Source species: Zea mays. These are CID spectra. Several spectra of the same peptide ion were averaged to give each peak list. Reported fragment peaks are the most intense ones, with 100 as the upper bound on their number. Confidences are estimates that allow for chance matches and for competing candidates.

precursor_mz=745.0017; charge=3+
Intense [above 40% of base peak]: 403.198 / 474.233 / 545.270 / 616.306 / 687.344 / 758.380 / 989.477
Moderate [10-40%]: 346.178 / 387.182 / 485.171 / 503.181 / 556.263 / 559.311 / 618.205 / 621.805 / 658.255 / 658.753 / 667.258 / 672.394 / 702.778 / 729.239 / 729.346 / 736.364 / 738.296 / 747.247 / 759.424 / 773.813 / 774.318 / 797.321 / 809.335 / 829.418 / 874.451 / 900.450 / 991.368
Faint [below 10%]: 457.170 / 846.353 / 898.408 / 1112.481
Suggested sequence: GGDSWDEPFPSSAAAAAAAAGGGGR - 0.99
Modifications: none
Formula: C94H137N29O35
Monoisotopic mass: 2231.9832 Da
Residues the ladder does not order: G1-W5, P8-F9, P10-A13, G22-R25
Fragment matches: y8 at 616.306, y7 at 545.270, y9 at 687.344, y6 at 474.233, y10 at 758.380, y5 at 403.198, b7 at 747.247, y11 at 829.418, b9 at 991.368, b6 at 618.205, y12 at 900.450, b7-H2O at 729.239, y16++ at 621.805, b5 at 503.181, b5-H2O at 485.171, y4 at 346.178